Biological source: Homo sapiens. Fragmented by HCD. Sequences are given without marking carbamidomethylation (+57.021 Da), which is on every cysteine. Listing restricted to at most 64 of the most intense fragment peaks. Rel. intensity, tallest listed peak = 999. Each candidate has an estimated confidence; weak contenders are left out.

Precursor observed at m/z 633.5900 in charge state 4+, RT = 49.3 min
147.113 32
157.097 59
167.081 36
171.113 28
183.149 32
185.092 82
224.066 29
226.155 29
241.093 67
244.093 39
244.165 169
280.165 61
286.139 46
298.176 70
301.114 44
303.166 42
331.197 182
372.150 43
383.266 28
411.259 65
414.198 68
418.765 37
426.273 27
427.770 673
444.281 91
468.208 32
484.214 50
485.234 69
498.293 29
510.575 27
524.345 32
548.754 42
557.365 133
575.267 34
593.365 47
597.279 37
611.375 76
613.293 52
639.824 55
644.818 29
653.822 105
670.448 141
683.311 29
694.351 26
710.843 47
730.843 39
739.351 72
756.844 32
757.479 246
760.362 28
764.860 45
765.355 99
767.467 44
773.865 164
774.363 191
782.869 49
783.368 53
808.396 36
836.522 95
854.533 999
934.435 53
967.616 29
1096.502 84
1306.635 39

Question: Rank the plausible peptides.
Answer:
* LGDQAQGSTHTPINGSLPSLLLSPK: near certain

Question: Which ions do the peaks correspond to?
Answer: y(8) (854.533); y(8)(2+) (427.770); y(7) (757.479); b(16)-17(2+) (774.363); y(3) (331.197); y(2) (244.165); b(16)-18(2+) (773.865); y(6) (670.448); y(5) (557.365); b(13)(2+) (653.822); y(8)-18 (836.522); y(4) (444.281); b(11) (1096.502); internal PS (185.092); internal PSLLLS (611.375); b(15)(2+) (739.351); internal SLP (298.176); b(5) (485.234); b(4) (414.198); internal LPSL (411.259); internal SLP-18 (280.165); y(3)-18(2+) (157.097); b(16)(2+) iso1 (783.368); b(6) (613.293); b(16)(2+) (782.869); b(14)(2+) (710.843); b(3) (286.139); internal GDQ (301.114); internal GDQA (372.150); b(11)(2+) (548.754); internal DQ (244.093); b(15)-17(2+) (730.843); b(13) (1306.635); y(8)-18(2+) (418.765); b(12)(2+) (597.279); internal PS-18 (167.081); b(5)-17 (468.208); y(1) (147.113); internal PSLLL (524.345); y(2)-18 (226.155); y(9) (967.616); b(13)-18(2+) (644.818); b(2) (171.113); y(4)-18 (426.273)

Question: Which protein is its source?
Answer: Rho guanine nucleotide exchange factor 25 (ARHGEF25, Q86VW2), residues 507 to 531.